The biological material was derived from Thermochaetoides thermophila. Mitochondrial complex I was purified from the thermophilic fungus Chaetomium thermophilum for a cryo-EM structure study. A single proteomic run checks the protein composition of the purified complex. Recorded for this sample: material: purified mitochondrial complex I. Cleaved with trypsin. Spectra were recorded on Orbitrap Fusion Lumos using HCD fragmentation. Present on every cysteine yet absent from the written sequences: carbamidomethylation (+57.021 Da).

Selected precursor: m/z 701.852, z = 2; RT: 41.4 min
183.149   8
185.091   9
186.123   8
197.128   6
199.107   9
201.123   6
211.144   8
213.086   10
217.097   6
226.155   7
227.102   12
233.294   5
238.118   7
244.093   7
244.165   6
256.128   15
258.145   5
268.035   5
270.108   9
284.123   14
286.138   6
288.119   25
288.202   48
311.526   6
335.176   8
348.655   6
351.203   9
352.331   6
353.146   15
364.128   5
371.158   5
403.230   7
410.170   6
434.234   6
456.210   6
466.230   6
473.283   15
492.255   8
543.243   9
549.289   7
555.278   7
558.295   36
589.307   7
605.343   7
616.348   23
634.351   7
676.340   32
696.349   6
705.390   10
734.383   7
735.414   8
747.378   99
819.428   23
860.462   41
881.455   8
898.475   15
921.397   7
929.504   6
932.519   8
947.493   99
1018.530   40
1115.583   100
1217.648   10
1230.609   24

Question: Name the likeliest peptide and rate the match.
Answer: TADPASIASWDLR - high

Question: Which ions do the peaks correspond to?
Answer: [(185.09, "DP-CO internal"), (201.12, "SI internal"), (213.09, "DP internal"), (238.12, "PAS-H2O internal"), (256.13, "PAS internal"), (270.11, "b3-H2O"), (284.12, "ADP internal"), (288.12, "b3"), (288.20, "y2"), (371.16, "DPAS internal"), (403.23, "y3"), (456.21, "b5"), (543.24, "b6"), (549.29, "y10-H2O(2+)"), (558.30, "y10(2+)"), (589.31, "y4"), (676.34, "y5"), (747.38, "y6"), (860.46, "y7"), (947.49, "y8"), (1018.53, "y9"), (1115.58, "y10"), (1230.61, "y11")]

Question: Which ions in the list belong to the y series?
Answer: y2, y3, y4, y5, y6, y7, y8, y9, y10 and y11.

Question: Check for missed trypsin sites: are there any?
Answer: Missed sites: 0.